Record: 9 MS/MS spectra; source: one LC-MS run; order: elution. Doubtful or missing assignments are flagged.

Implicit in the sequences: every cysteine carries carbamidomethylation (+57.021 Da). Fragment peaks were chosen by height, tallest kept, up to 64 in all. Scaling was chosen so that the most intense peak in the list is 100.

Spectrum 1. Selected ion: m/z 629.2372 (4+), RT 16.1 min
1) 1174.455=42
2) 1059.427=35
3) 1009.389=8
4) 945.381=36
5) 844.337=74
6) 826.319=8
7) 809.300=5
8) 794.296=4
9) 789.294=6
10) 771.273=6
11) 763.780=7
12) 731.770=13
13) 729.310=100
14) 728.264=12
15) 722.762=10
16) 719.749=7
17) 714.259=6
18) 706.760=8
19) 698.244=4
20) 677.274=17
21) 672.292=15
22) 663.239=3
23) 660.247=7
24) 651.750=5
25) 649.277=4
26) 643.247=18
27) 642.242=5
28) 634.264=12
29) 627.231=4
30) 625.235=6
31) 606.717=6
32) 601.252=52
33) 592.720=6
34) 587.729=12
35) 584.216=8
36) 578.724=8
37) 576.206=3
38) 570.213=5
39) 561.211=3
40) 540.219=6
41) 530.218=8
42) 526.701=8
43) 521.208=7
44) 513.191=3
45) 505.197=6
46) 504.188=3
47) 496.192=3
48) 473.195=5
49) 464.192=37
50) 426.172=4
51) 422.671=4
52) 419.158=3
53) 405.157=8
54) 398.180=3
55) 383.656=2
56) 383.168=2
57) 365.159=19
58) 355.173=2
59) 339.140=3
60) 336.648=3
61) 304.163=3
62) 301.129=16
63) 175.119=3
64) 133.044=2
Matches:
1. (+43.01)-STGHGGHCTNCQDNTDGAHCER (very likely)
Mass error: -2.2 ppm | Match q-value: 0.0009 | Protein's organism: Homo sapiens
Fragment assignments: y(6) = 729.310; y(7) = 844.337; y(4) = 601.252; y(10) = 1174.455; y(3) = 464.192; y(8) = 945.381; y(9) = 1059.427; y(6)^2 = 365.159; y(11)-NH3^2 = 643.247; b(7) = 677.274; y(4)^2 = 301.129; y(5) = 672.292; y(12)^2 = 731.770; y(10)^2 = 587.729; b(13)^2 = 728.264; y(12)-H2O^2 = 722.762; y(9)^2 = 530.218; y(7)-H2O = 826.319; y(10)-H2O^2 = 578.724; b(10)^2 = 526.701; b(13)-NH3^2 = 719.749; y(9)-H2O^2 = 521.208; b(11)^2 = 606.717; b(6) = 540.219; y(8)^2 = 473.195; a(7) = 649.277; y(7)^2 = 422.671; b(4) = 426.172; b(8)^2 = 419.158; y(2) = 304.163; internal-HCTN = 513.191; y(1) = 175.119; internal-TNCQ = 504.188; b(7)^2 = 339.140; y(5)^2 = 336.648; a(4) = 398.180; immonium C(cam) = 133.044

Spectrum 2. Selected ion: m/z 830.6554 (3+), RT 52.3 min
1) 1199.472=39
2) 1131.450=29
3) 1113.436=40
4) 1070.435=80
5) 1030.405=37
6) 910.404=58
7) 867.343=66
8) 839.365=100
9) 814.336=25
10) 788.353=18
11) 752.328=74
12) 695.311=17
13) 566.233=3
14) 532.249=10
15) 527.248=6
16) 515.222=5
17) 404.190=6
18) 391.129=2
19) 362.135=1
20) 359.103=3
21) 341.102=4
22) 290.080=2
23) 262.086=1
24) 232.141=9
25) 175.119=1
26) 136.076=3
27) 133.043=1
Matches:
1. (+43.01)-CHPGTGVDYTCECASGYQGDGR (likely)
Fragment assignments: y(8) = 839.365; y(10) = 1070.435; b(8) = 867.343; y(9) = 910.404; b(10)-H2O = 1113.436; y(11) = 1199.472; b(9) = 1030.405; b(10) = 1131.450; y(6) = 695.311; y(5) = 532.249; y(2) = 232.141; y(4) = 404.190; internal-PGTGVD = 527.248; y(5)-NH3 = 515.222; b(2) = 341.102; b(10)^2 = 566.233; immonium Y = 136.076; internal-CE = 290.080; internal-TCE = 391.129; immonium C(cam) = 133.043; y(1) = 175.119; internal-TC = 262.086

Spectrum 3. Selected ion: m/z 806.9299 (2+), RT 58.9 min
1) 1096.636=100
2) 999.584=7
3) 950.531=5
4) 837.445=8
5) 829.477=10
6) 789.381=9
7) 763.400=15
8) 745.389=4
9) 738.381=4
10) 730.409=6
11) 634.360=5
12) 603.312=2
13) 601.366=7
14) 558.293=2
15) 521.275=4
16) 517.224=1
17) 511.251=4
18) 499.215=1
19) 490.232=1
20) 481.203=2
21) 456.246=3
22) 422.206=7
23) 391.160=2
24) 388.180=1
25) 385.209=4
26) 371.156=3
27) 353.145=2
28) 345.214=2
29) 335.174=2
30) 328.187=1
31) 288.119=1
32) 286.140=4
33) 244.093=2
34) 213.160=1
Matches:
1. AN(+0.98)TTQPGIVEGGQVLK (very likely)
Mass error: -1.0 ppm | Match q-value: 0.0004 | Protein's organism: Homo sapiens
Fragment assignments: y(11) = 1096.636; y(8) = 829.477; y(10) = 999.584; y(6) = 601.366; y(7) = 730.409; internal-VEG = 286.140; b(4)-H2O = 371.156; internal-EGG = 244.093; internal-IV = 213.160; b(5)-H2O = 499.215; b(5) = 517.224; b(3) = 288.119

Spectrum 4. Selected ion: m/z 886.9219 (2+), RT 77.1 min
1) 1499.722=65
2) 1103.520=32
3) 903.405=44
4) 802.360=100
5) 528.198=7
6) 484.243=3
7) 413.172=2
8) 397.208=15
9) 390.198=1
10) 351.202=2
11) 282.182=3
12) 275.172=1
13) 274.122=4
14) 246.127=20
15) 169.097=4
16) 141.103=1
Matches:
1. CIPALDSLTPAN(+0.98)EDQK (very likely)
Mass error: -0.3 ppm | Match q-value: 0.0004 | Protein's organism: Homo sapiens
Fragment assignments: y(7) = 802.360; y(14) = 1499.722; y(8) = 903.405; y(10) = 1103.520; a(2) = 246.127; internal-PALD = 397.208; b(2) = 274.122; internal-PA = 169.097; internal-IPA = 282.182; internal-PALDS = 484.243; y(3) = 390.198; y(2) = 275.172; internal-PA-CO = 141.103

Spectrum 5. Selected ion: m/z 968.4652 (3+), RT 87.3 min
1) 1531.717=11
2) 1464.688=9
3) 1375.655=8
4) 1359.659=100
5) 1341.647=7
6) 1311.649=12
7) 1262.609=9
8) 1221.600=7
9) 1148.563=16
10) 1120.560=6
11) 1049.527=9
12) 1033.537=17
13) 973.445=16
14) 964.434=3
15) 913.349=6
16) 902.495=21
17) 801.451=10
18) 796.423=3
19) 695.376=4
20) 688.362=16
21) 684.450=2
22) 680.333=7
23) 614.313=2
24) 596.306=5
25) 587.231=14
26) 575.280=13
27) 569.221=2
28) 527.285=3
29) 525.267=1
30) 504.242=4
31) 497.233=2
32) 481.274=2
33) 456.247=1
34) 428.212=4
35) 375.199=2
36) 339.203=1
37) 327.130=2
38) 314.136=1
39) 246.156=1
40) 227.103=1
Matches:
1. VAAAN(+0.98)VSVTQPESTGDPNNM(+15.99)TLLAEEAR picked at isotope +1 (very likely)
Protein's organism: Homo sapiens
Fragment assignments: y(8) = 902.495; y(6) = 688.362; internal-PESTGD = 587.231; y(5) = 575.280; y(7) = 801.451; y(9) = 1049.527; b(7)-H2O = 596.306; y(4) = 504.242; b(8)-H2O = 695.376; b(5) = 428.212; b(9)-H2O = 796.423; b(6) = 527.285; b(7) = 614.313; internal-DPN = 327.130; y(3) = 375.199; y(9)^2 = 525.267; y(2) = 246.156; internal-PES = 314.136

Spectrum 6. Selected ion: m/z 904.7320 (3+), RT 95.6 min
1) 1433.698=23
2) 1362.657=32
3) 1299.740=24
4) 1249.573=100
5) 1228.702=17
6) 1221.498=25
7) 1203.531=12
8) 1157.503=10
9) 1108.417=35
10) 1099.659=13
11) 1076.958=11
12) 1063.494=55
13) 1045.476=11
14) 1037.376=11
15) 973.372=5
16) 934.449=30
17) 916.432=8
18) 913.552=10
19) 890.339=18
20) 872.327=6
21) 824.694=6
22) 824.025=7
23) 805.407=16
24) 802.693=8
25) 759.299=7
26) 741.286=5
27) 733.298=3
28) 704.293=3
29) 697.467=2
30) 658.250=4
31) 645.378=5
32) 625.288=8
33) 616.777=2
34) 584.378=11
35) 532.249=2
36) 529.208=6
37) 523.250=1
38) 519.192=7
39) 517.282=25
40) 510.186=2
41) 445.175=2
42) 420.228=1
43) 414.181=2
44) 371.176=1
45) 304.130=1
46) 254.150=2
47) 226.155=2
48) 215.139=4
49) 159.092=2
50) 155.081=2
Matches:
1. ELPGVCN(+0.98)ETM(+15.99)MALWEECKPCLK (likely)
2. ELP(+15.99)GVCNETMMALWEECKPCLK picked at isotope +1 (long shot)
Protein's organism: Homo sapiens
Fragment assignments, assuming the first: y(9) = 1249.573; y(8) = 1063.494; y(10) = 1362.657; y(7) = 934.449; y(4) = 517.282; y(11) = 1433.698; y(6) = 805.407; y(8)-H2O = 1045.476; y(9)^2 = 625.288; y(7)-H2O = 916.432; y(20)^3 = 824.025; internal-PGVCN(+0.98) = 529.208; y(5) = 645.378; a(2) = 215.139; internal-PGVCN(+0.98)E = 658.250; immonium W = 159.092; internal-PGVC = 414.181; y(9)-NH3^2 = 616.777; internal-KP = 226.155; y(8)^2 = 532.249; internal-WEE = 445.175; internal-PG = 155.081; internal-PGV = 254.150; internal-PCL = 371.176; y(8)-H2O^2 = 523.250; y(3) = 420.228

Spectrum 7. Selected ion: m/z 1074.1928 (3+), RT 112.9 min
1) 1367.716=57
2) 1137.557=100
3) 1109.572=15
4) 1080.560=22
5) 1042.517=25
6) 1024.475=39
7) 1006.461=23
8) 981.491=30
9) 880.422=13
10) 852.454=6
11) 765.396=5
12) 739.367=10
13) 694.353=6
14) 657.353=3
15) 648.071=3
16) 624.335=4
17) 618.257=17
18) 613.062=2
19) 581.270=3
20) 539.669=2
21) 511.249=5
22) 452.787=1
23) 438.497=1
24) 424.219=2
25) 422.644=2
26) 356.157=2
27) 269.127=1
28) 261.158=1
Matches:
1. LSHNELADSGIPGN(+0.98)SFNVSSLVELDLSYNK (toss-up)
2. LSHNELADSGIPGNSFN(+0.98)VSSLVELDLSYNK (long shot)
Protein's organism: Homo sapiens
Fragment assignments, assuming the first: b(11) = 1137.557; y(12) = 1367.716; b(10) = 1024.475; y(8) = 981.491; y(19)^2 = 1042.517; b(10)-H2O = 1006.461; y(9) = 1080.560; internal-PGN(+0.98)SFN = 618.257; b(8) = 880.422; y(6) = 739.367; y(7) = 852.454; b(6) = 694.353; b(7) = 765.396; y(4) = 511.249; y(5) = 624.335; b(5) = 581.270; y(3) = 424.219; y(2) = 261.158

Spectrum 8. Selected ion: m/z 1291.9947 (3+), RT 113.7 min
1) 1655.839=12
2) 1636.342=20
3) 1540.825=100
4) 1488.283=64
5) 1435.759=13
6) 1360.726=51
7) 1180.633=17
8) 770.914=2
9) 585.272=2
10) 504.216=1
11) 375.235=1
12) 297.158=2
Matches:
1. GVN(+0.98)VTMPAQPGTPPLSSTQLQIDPSLHEFQLVDLSR (toss-up)
Fragment assignments: y(13) = 1540.825; y(27)^2 = 1488.283; y(24)^2 = 1360.726; y(30)^2 = 1636.342; y(14) = 1655.839; y(13)^2 = 770.914; internal-PAQ = 297.158; b(6)-H2O = 585.272; y(3) = 375.235

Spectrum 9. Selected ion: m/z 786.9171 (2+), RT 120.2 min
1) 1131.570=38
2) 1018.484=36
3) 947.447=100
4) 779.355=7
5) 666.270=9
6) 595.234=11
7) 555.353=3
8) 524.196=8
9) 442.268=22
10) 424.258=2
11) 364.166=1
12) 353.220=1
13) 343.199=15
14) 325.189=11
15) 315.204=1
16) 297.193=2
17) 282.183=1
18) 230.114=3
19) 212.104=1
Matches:
1. (+43.01)-VSLVLAPALAACGCK (likely)
Fragment assignments: y(9) = 947.447; y(11) = 1131.570; y(10) = 1018.484; b(4) = 442.268; b(3) = 343.199; b(3)-H2O = 325.189; y(5) = 595.234; y(6) = 666.270; y(4) = 524.196; y(7) = 779.355; b(5) = 555.353; b(2) = 230.114; b(4)-H2O = 424.258; a(3) = 315.204; b(2)-H2O = 212.104; internal-LAPA = 353.220; internal-LAP = 282.183; y(3) = 364.166

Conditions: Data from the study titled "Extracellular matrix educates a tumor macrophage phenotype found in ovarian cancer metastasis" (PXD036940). The sample analysed here came from Homo sapiens. Recorded for this sample: clinical group: ovarian cancer metastasis; extract: ECM enrichment, urea solubilization, trypsin digest. enzyme=trypsin. Spectrometer: Q Exactive.